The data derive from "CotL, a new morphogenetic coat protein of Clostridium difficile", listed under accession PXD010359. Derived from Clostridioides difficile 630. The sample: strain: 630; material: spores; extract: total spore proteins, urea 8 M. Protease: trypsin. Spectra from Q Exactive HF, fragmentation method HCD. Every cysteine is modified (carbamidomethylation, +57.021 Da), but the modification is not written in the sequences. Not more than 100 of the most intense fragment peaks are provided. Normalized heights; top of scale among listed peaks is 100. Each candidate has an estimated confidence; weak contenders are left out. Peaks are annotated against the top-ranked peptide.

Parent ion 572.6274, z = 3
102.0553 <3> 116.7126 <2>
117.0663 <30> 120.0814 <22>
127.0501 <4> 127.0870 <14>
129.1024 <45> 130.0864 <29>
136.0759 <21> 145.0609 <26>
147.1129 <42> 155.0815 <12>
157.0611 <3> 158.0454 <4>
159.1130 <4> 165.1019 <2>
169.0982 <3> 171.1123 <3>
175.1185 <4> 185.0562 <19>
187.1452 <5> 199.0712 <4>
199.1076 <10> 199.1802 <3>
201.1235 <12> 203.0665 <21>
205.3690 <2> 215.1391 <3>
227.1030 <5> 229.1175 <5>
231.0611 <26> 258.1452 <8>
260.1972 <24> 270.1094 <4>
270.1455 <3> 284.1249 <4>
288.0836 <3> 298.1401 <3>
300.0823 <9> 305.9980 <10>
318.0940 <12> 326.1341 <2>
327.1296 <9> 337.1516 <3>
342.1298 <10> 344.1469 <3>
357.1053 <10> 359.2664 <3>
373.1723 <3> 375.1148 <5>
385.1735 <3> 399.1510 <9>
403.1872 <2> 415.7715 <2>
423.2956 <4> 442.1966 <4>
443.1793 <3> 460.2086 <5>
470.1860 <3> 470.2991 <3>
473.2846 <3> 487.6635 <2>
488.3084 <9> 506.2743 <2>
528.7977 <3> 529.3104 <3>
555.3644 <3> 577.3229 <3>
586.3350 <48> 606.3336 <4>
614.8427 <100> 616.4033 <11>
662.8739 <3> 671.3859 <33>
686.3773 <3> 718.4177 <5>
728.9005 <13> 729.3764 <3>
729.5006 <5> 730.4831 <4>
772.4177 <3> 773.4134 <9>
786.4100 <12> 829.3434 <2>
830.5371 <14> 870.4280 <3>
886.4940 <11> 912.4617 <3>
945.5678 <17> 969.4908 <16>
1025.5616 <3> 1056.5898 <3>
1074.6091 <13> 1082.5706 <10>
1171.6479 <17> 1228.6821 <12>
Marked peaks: 102.0553 = imm(E); 117.0663 = a2+; 127.0501 = b2-H2O+; 127.0870 = internal GP-CO; 129.1024 = y1-H2O+; 130.0864 = y1-NH3+; 145.0609 = b2+; 147.1129 = y1+; 155.0815 = internal GP; 171.1123 = internal LG; 185.0562 = internal SD-H2O; 187.1452 = internal TL-CO; 199.1076 = internal PE-CO; 201.1235 = internal DL-CO; 203.0665 = internal SD; 215.1391 = internal TL; 227.1030 = internal PE; 229.1175 = internal DL; 231.0611 = internal DD; 258.1452 = internal KE; 260.1972 = y2+; 284.1249 = internal GPE; 300.0823 = internal SDD-H2O; 318.0940 = internal SDD; 342.1298 = internal PED; 344.1469 = internal DDL; 357.1053 = b4-H2O+; 359.2664 = y3+; 375.1148 = b4+; 399.1510 = internal GPED; 415.7715 = y7++; 443.1793 = internal PEDT; 470.1860 = b5-H2O+; 470.2991 = y4-H2O+; 473.2846 = y8++; 488.3084 = y4+; 528.7977 = y9-H2O++; 577.3229 = y10-H2O++; 586.3350 = y10++; 606.3336 = y11-NH3++; 614.8427 = y11++; 616.4033 = y5+; 662.8739 = y12-NH3++; 671.3859 = y12++; 728.9005 = y13++; 786.4100 = y14++; 830.5371 = y7+; 945.5678 = y8+; 1056.5898 = y9-H2O+; 1074.6091 = y9+; 1171.6479 = y10+; 1228.6821 = y11+
Sequences that fit:
* GSDDLGPEDTLKEVIK [99%]
Modified residues: none; Calculated monoisotopic mass: 1714.8625 Da; Cleavages seen: 13 of 15; Protein match: Anaerobic ribonucleoside triphosphate reductase (nrdD, Q18CJ6); Location: 546-561; Species: Clostridioides difficile; Measured neutral mass: 1714.860 Da; Stretches of unproven order: G1-S2, T10-L11